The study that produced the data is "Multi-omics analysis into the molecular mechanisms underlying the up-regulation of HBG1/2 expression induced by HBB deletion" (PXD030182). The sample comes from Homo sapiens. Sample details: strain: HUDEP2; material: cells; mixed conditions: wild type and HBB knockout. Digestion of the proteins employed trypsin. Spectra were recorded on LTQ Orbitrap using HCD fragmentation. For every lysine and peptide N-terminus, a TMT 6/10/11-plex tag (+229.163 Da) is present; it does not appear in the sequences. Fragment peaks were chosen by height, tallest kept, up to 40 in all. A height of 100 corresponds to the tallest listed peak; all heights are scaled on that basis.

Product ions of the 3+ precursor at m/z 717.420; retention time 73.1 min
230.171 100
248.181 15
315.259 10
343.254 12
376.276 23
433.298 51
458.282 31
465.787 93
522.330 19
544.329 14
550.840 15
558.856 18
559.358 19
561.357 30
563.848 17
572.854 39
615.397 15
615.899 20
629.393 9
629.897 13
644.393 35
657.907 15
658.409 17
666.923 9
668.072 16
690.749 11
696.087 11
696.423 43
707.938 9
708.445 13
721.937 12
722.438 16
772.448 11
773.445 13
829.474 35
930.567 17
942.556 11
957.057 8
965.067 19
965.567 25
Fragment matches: tag ion (230.171) | a1 (315.259) | b1 (343.254) | y1 (376.276) | y2 (433.298) | b2 (458.282) | b4++ (465.787) | b5++ (522.330) | y3-NH3 (544.329) | y3 (561.357) | b6-H2O++ (563.848) | b6++ (572.854) | b7++ (629.393) | b7++ M+1 (629.897) | y4-CH4SO (644.393) | b8++ (657.907) | b8++ M+1 (658.409) | precursor-CH4SO+++ (696.087) | b9++ (721.937) | b9++ M+1 (722.438) | y5-CH4SO (772.448) | y6-CH4SO (829.474) | b4 (930.567) | y7-CH4SO (942.556)
Assignment: LDKDLTIGQM(ox)QGK
Confidence in the match: 0.99
Modified residues: oxidation on M10
Intensity explained: 70%
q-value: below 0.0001
From protein: Protein phosphatase methylesterase 1 (PPME1, Q9Y570)
Species: Homo sapiens
Observed mass: 2149.238 Da
Residues whose order the peaks leave open: K3-D4